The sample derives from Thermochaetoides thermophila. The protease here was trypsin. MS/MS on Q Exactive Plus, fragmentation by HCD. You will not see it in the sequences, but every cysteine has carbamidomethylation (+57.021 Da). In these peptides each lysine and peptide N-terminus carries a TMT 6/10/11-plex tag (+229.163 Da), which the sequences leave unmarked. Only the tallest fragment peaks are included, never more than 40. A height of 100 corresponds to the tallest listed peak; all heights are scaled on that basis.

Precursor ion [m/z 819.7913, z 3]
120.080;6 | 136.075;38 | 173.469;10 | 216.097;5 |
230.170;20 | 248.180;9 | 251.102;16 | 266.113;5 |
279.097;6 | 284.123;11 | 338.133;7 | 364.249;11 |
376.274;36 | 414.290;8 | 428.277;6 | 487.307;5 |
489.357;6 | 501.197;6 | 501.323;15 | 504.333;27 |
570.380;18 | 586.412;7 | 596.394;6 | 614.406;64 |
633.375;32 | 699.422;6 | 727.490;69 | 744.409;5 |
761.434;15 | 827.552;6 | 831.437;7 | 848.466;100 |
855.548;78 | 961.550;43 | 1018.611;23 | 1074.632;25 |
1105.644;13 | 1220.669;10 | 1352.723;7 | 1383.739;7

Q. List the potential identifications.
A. AISLIQYSN[Deamidated]YLISQEQK
Confidence: 99%
Runners-up: n/a

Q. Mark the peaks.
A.
- 848.466: y5
- 855.548: b6
- 727.490: b5
- 614.406: b4
- 961.550: y6
- 136.075: imm Y
- 376.274: y1
- 633.375: y3
- 504.333: y2
- 1074.632: y7
- 1018.611: b7
- 230.170: tag ion
- 251.102: int. YS
- 761.434: y4
- 501.323: b3
- 1105.644: b8
- 1220.669: b9
- 414.290: b2
- 1352.723: y9
- 831.437: y5-17
- 1383.739: b10
- 586.412: a4
- 596.394: b4-18
- 279.097: int. N[Deamidated]Y
- 827.552: a6
- 744.409: y4-17
- 216.097: int. SQ
- 487.307: y2-17

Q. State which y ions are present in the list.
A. y1, y2, y3, y4, y5, y6, y7 and y9.

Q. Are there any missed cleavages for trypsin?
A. There are none.